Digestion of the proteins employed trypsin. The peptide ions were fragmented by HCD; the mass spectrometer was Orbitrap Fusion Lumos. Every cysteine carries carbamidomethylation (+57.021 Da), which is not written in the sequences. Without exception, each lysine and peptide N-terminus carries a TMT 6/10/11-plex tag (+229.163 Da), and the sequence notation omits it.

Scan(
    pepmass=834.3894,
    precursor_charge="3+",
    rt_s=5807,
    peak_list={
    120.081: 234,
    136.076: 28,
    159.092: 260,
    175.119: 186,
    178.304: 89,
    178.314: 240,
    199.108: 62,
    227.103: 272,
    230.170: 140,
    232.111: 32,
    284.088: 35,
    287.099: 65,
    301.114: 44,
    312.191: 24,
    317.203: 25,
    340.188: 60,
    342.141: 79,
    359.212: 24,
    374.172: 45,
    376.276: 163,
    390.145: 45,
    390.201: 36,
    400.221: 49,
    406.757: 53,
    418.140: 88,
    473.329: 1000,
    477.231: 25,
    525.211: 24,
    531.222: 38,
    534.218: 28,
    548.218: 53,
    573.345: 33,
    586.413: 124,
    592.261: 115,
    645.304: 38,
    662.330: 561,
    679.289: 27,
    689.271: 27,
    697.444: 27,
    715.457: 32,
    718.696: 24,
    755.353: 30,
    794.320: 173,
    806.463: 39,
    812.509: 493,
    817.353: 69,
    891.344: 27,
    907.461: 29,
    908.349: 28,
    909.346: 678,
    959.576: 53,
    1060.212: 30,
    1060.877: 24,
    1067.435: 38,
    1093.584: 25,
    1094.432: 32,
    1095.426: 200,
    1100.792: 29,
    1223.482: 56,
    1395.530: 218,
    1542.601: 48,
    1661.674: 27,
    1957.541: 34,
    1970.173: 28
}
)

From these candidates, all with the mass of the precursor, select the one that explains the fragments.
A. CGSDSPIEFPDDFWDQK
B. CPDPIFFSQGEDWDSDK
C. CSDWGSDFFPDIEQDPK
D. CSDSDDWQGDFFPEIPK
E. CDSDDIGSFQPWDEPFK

CSDSDDWQGDFFPEIPK, candidate D. The b and y ion matches total 2 for A, 2 for B, 5 for C, 17 for D and 3 for E.

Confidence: 90%
Marked peaks: [(473.33, "y2"), (909.35, "b6"), (812.51, "y5"), (227.10, "int(PE)"), (159.09, "imm. W"), (120.08, "imm. F"), (1395.53, "b10"), (1095.43, "b7"), (794.32, "b5"), (376.28, "y1"), (230.17, "whole tag"), (586.41, "y3"), (592.26, "b3"), (199.11, "int(PE-CO)"), (340.19, "int(PEI)"), (1223.48, "b8"), (406.76, "y5^2"), (959.58, "y6"), (1542.60, "b11"), (374.17, "int(FPE)"), (301.11, "int(QGD)"), (1067.44, "a7"), (390.20, "b1"), (715.46, "y4"), (697.44, "y4-H2O"), (679.29, "b4"), (891.34, "b6-H2O"), (477.23, "b2")]